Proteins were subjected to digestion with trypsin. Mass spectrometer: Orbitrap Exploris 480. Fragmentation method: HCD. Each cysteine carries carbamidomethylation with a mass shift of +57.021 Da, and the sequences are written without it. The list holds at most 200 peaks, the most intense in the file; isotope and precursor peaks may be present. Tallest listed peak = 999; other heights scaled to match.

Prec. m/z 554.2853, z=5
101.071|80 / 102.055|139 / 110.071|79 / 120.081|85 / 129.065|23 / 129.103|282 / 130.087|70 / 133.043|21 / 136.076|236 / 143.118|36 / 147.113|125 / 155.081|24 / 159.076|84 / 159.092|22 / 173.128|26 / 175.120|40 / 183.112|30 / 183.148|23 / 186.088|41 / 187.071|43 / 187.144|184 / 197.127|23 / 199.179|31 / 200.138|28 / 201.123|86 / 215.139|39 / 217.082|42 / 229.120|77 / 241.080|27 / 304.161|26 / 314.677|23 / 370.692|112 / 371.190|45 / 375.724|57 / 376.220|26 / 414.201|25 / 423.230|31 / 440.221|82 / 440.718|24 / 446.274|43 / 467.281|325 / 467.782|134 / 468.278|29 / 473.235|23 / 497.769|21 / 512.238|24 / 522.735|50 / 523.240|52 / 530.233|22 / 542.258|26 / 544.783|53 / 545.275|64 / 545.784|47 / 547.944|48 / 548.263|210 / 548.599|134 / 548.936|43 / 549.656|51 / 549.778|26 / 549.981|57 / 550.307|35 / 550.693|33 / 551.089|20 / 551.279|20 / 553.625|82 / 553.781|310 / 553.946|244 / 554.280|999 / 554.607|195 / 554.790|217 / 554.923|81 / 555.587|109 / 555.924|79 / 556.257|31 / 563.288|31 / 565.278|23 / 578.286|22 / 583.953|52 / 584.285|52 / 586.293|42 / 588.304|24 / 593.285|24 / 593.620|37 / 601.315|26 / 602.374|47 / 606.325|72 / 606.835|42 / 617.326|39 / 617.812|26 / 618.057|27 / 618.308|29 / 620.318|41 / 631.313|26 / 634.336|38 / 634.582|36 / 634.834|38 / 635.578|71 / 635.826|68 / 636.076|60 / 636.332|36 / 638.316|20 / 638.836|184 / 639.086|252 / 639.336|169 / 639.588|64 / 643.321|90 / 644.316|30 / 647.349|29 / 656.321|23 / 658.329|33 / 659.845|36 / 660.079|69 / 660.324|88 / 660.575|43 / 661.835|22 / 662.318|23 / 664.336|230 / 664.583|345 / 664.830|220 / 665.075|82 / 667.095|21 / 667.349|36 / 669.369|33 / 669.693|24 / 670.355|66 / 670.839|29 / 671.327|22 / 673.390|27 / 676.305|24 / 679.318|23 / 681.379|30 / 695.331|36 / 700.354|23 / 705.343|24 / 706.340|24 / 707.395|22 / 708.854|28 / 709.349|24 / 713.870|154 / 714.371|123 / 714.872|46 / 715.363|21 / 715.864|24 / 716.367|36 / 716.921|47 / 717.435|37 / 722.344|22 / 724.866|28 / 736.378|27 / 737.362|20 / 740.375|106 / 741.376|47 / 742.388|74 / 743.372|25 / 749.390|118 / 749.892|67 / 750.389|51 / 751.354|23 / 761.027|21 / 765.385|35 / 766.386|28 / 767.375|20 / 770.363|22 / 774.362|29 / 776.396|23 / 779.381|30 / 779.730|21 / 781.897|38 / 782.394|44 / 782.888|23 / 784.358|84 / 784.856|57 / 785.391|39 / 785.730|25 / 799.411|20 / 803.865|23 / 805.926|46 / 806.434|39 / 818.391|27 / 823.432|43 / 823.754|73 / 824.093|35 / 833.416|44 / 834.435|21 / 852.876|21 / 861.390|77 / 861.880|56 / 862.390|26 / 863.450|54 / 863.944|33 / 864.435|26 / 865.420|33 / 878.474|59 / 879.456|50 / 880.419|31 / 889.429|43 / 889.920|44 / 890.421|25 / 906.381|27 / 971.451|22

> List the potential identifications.
IDANEEKNKDLASQYDVRGYPTIK
Estimated probability: 0.99

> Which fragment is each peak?
101.071 Imm-Q; 102.055 Imm-E; 129.103 y1-18; 130.087 y1-17; 136.076 Imm-Y; 147.113 y1; 201.123 a2; 229.120 b2; 414.201 b4; 467.281 y8^2; 467.782 y8^2 13C; 550.693 precursor-18^5; 606.325 y10^2; 635.826 b11^2; 636.332 b11^2 13C; 661.835 y11-17^2; 670.355 y11^2; 671.327 b12^2; 713.870 y12^2; 714.371 y12^2 13C; 714.872 y12^2 13C2; 740.375 y13-18^2; 742.388 y19^3; 749.390 y13^2; 749.892 y13^2 13C; 750.389 y13^2 13C2; 770.363 b14-17^2; 785.391 y20^3; 785.730 y20^3 13C; 805.926 y14^2; 806.434 y14^2 13C; 823.432 y21^3; 863.450 y15^2; 863.944 y15^2 13C

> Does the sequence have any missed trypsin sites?
3, on the C-terminal side of K7, K9 and R18.

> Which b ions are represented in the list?
b2, b4, b11 and b12.

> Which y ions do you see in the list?
y1, y8, y10, y11, y12, y13, y14, y15, y19, y20 and y21.

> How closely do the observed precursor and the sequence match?
That is an error of +2.8 ppm, since the calculated m/z is 554.2838.